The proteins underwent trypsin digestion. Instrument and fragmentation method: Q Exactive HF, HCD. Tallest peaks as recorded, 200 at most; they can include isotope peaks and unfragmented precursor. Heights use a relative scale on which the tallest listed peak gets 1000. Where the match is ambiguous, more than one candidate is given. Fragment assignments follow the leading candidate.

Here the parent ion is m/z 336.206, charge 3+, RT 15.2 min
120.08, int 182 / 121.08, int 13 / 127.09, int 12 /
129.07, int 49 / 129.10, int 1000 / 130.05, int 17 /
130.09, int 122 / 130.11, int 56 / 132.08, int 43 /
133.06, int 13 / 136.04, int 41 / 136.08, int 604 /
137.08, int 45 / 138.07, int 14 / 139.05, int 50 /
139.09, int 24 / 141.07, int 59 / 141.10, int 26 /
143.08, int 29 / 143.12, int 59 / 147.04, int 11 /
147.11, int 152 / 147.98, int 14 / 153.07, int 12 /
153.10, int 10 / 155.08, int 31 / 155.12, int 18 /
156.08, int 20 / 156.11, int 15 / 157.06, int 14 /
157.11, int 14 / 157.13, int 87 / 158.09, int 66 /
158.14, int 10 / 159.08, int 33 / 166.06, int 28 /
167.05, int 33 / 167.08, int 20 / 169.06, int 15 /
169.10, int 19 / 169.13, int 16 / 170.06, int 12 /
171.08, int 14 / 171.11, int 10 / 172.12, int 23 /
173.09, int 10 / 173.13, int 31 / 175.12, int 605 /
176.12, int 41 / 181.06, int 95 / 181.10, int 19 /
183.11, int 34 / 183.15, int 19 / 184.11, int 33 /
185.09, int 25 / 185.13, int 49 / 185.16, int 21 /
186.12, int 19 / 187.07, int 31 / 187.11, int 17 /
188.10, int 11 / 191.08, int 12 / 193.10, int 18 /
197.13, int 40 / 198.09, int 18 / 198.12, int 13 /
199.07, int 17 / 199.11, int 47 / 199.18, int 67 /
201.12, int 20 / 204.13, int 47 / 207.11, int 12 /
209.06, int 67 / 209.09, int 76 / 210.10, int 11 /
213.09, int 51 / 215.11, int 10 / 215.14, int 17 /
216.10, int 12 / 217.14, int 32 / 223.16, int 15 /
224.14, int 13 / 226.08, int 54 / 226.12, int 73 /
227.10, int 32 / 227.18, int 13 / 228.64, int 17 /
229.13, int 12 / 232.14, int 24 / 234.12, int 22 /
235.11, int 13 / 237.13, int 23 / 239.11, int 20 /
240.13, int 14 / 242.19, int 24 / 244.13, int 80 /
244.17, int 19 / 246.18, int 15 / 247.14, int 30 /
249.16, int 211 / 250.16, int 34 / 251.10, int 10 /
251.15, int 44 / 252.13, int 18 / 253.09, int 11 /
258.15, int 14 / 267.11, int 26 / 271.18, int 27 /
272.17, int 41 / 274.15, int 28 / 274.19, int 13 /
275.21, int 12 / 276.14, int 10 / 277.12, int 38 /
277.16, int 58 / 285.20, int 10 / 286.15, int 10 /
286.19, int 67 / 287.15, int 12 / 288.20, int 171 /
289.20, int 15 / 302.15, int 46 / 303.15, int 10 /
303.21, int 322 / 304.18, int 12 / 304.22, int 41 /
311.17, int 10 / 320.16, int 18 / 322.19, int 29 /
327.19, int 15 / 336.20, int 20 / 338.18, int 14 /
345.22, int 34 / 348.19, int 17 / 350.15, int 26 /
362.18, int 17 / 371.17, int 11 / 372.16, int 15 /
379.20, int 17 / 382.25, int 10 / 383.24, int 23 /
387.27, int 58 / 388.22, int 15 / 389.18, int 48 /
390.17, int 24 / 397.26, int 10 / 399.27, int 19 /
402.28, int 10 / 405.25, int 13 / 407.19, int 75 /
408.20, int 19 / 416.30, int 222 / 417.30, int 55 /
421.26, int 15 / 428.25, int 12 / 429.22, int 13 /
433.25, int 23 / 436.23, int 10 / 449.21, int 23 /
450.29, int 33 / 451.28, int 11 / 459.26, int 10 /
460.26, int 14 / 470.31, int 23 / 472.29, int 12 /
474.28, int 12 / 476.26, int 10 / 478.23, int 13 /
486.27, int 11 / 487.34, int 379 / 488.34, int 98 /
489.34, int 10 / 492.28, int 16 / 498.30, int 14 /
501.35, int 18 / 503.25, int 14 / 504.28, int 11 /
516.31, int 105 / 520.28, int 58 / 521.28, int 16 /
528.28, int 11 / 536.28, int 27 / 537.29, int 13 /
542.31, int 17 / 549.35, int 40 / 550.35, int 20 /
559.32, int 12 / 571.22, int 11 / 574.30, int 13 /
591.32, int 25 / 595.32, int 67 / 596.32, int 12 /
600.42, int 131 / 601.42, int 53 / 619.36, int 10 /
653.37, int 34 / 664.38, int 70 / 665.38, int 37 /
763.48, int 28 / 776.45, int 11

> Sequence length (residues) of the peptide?
It has 8 residues.

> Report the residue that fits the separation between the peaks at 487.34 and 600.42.
Subtraction gives 113.08, which matches the residue mass of leucine or isoleucine (L/I) (113.08).

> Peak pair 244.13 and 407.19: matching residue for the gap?
Spacing 163.06 -> tyrosine (Y), residue mass 163.06.

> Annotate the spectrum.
[(175.12, "y1"), (303.21, "y2"), (416.30, "y3"), (487.34, "y4"), (600.42, "y5"), (763.48, "y6"), (382.25, "y6++"), (244.13, "b2"), (407.19, "b3"), (520.28, "b4"), (591.32, "b5"), (157.11, "y1-H2O"), (158.09, "y1-NH3"), (285.20, "y2-H2O"), (286.19, "y2-NH3"), (399.27, "y3-NH3"), (470.31, "y4-NH3"), (226.12, "b2-H2O"), (227.10, "b2-NH3"), (390.17, "b3-NH3"), (503.25, "b4-NH3"), (379.20, "a3"), (492.28, "a4"), (348.19, "internal YLA"), (405.25, "internal KYL"), (136.08, "imm(Y)"), (137.08, "imm(Y) M+1"), (176.12, "y1 M+1"), (304.22, "y2 M+1"), (408.20, "b3 M+1"), (417.30, "y3 M+1"), (488.34, "y4 M+1"), (489.34, "y4 M+2"), (521.28, "b4 M+1"), (601.42, "y5 M+1")]

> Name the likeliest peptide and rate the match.
DKYLALKR [98%]

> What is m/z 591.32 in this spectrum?
The m/z 591.32 peak is b5, meaning the first 5 residues (DKYLA), charge 1+.

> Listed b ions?
b2, b3, b4 and b5.